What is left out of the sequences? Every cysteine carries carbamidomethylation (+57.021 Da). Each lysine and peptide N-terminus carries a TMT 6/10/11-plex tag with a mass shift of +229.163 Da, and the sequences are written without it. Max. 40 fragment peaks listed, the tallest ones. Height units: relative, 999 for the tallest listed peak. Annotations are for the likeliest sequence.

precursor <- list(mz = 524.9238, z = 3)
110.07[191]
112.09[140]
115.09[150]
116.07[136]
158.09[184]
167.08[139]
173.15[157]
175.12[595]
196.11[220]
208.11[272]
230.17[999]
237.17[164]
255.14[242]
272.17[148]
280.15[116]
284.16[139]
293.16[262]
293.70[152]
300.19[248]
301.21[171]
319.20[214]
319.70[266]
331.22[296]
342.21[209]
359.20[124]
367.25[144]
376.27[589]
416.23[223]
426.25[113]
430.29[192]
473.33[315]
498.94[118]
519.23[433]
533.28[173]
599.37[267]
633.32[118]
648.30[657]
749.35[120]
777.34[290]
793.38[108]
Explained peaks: 376.27 [y1 +K], 473.33 [y2 +P], 237.17 [y2²⁺], 331.22 [b1 +T], 533.28 [b3 +SD], 648.30 [b4 +D], 777.34 [b5 +E], 599.37 [y4-H3PO4], 300.19 [y4-H3PO4²⁺], 749.35 [a5], 230.17 [whole tag]
Best hit: TSDDEVGS(ph)PK
Chance of being right: 99%
PTMs: phosphorylation on S8
Error: +0.6 ppm
Bond coverage: 6 of 9

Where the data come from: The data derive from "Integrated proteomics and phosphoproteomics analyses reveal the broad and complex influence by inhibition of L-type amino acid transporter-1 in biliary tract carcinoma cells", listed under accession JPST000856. Organism(s): Homo sapiens. Recorded for this sample: strain: HuCCT1; material: biliary tract cancer cells; extract: IMAC phosphopeptide enrichment. Digested with trypsin. Measured on Q Exactive.